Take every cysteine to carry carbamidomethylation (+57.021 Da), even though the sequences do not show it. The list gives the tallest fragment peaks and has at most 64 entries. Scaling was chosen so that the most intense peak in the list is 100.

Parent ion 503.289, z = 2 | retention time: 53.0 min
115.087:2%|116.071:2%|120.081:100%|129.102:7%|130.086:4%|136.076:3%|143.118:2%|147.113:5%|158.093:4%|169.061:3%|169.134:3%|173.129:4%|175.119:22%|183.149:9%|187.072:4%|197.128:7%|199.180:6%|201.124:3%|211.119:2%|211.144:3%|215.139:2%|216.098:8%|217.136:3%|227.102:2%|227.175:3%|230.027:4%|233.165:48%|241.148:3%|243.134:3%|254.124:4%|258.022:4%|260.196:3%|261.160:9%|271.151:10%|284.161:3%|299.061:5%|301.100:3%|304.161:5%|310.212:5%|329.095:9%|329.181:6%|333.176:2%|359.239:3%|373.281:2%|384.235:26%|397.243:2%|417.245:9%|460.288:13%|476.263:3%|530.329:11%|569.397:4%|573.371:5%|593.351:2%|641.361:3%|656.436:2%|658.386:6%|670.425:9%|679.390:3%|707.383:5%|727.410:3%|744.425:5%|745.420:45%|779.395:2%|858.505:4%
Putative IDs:
#1 FLSQLLER | 99%
Modifications: none
Monoisotopic mass: 1004.5655 Da
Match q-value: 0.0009
Protein match: Rho guanine nucleotide exchange factor 2 (ARHGEF2, Q92974)
Species: Homo sapiens
Neutral mass: 1004.563 Da
Order taken from the database: none
Fragment assignments: y1 = 175.119, y2 = 304.161, y3 = 417.245, y4 = 530.329, y5 = 658.386, y6 = 745.420, y7 = 858.505, b2 = 261.160, y1-NH3 = 158.093, y5-NH3 = 641.361, y6-H2O = 727.410, a2 = 233.165, internal-LS-CO = 173.129, internal-LL-CO = 199.180, internal-LS = 201.124, internal-LE-CO = 215.139, internal-SQ = 216.098, internal-LL = 227.175, internal-LE = 243.134, internal-LSQ = 329.181, imm F = 120.081

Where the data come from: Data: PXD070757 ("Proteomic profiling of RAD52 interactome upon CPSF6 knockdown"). Biological source: Homo sapiens. The sample: strain: HEK293T; material: cells; treatment: RAD52-FLAG bait; extract: anti-FLAG immunoprecipitation. The peptides result from digestion with trypsin. The instrument was Q Exactive, and the fragmentation method was HCD.